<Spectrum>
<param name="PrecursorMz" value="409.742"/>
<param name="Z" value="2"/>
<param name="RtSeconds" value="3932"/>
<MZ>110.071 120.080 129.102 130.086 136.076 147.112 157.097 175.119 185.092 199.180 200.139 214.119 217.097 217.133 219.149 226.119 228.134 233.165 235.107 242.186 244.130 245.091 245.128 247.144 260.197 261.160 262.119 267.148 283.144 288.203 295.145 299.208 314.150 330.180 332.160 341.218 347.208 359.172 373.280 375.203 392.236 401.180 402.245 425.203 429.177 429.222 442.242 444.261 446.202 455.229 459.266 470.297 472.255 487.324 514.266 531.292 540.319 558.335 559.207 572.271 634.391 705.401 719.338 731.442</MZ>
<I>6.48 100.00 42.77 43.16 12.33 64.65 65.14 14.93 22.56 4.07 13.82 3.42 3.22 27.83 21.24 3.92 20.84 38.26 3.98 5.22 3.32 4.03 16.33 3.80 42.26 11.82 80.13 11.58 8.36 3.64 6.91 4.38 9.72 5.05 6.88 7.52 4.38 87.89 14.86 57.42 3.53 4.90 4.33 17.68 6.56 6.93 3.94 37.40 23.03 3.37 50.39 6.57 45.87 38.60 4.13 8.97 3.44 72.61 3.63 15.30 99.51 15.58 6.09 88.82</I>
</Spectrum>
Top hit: SPFNILK
Match probability: 85%
Alternatives: SPFNIIK - 15%
Modifications: none | Chemical formula: C39H63N9O10 | Calculated mass: 817.4698 Da | Cleavages seen: 6 of 6 | Precursor neutral mass: 817.469 Da | Order taken from the database: none
Fragment annotation (first sequence):
m/z 120.080: immonium F
m/z 129.102: y1-H2O
m/z 130.086: y1-NH3
m/z 147.112: y1
m/z 157.097: a2
m/z 185.092: b2
m/z 200.139: int. NI-CO
m/z 217.133: int. PF-CO
m/z 228.134: int. NI
m/z 242.186: y2-H2O
m/z 245.128: int. PF
m/z 260.197: y2
m/z 262.119: int. FN
m/z 314.150: b3-H2O
m/z 332.160: b3
m/z 341.218: int. NIL
m/z 359.172: int. PFN
m/z 373.280: y3
m/z 375.203: int. FNI
m/z 429.177: b4-NH3
m/z 446.202: b4
m/z 470.297: y4-NH3
m/z 472.255: int. PFNI
m/z 487.324: y4
m/z 634.391: y5
m/z 731.442: y6

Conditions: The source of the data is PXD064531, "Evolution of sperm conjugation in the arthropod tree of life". Sample conditions: organism: Cuerna striata; material: spermatostyles (pooled from several males); extract: SDS-PAGE gel slice, in-gel tryptic digest; fraction: gel slice 4. Protein cleavage by trypsin. The peptides were measured on Orbitrap Fusion Lumos.